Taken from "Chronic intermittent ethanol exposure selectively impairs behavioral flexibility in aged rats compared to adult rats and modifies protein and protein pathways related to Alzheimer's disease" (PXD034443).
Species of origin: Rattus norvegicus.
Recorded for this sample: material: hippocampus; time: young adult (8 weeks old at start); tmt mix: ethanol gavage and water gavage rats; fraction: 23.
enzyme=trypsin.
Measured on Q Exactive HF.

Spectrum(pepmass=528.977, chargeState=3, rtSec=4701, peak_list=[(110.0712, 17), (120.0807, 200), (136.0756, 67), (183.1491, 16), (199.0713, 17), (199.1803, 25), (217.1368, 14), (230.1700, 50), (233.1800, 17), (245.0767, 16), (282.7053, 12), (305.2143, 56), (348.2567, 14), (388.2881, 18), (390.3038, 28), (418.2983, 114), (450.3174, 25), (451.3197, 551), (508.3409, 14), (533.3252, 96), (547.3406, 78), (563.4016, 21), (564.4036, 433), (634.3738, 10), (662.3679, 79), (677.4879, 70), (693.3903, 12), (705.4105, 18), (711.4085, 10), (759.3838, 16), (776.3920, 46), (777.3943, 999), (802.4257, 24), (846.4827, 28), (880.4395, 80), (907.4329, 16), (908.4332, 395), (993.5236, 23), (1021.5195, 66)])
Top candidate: [TMTpro]-LDEDMLLK[TMTpro] (secure)
Molecular formula: C58[13C]14H123N11[15N]4O21S
Monoisotopic mass: 1583.9090 Da
Cleavages seen: 7 of 7
Termini: one end was not made by the enzyme
Order not shown by the fragments: none
Matched peaks:
internal DE: 245.08
y2++: 282.71
cleaved tag: 305.21
a1: 390.30
b1: 418.30
y1: 451.32
b2: 533.33
y2: 564.40
a3: 634.37
b3: 662.37
y3: 677.49
b4-H2O: 759.38
b4: 777.39
a5: 880.44
b5: 908.43
a6: 993.52
b6: 1021.52